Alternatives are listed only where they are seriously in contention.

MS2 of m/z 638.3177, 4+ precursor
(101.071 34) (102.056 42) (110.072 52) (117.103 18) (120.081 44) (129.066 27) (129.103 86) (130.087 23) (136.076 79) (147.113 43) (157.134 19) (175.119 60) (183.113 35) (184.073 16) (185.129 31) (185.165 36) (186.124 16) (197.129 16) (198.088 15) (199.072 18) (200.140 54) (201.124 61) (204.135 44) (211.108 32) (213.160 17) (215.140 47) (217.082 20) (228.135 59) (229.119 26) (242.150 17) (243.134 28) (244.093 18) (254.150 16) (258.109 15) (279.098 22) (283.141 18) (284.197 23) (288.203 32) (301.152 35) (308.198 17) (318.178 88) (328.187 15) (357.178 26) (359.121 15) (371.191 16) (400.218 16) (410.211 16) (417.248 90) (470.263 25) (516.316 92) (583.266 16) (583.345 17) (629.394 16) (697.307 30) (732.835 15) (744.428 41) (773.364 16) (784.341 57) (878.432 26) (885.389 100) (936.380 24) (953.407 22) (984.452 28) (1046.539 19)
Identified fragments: 147.113 = y1 +K, 204.135 = y2 +G, 318.178 = y3 +N, 417.248 = y4 +V, 516.316 = y5 +V, 629.394 = y6 +L, 744.428 = y7 +D, 279.098 = b2 +YD, 936.380 = b8, 732.835 = b13²⁺, 129.103 = y1-H2O, 130.087 = y1-NH3, 186.124 = y2-H2O, 301.152 = y3-NH3, 400.218 = y4-NH3, 773.364 = b14-H2O²⁺, 244.093 = int DGA, 328.187 = int DLV, 357.178 = int GADL, 359.121 = int DGAD, 102.056 = immonium E, 110.072 = immonium H, 120.081 = immonium F, 136.076 = immonium Y
Peptide candidates: {"YDTTHGNFKGTIEVDGADLVVNGK": "very likely, 90%"}
PTMs: none
Elemental formula: C111H172N30O39
Theoretical neutral mass: 2549.2398 Da
Precursor mass error: +0.7 ppm
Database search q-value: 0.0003
Source protein: Glyceraldehyde-3-phosphate dehydrogenase (gpd-1, P54118)
Position in protein: 48-71
Precursor neutral mass: 2549.242 Da
Order taken from the database: Y1-D2, T3-F8, K9-E13, V14-A17

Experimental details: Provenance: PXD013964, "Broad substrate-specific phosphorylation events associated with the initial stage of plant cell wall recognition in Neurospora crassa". Sample source (organism): Neurospora crassa. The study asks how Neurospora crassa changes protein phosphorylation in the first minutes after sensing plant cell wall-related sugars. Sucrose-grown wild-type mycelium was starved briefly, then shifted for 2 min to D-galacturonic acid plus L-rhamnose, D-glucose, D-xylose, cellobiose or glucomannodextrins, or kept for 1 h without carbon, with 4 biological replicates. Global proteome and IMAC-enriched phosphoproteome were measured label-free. Protein cleavage by trypsin. The measurements were made on Q Exactive.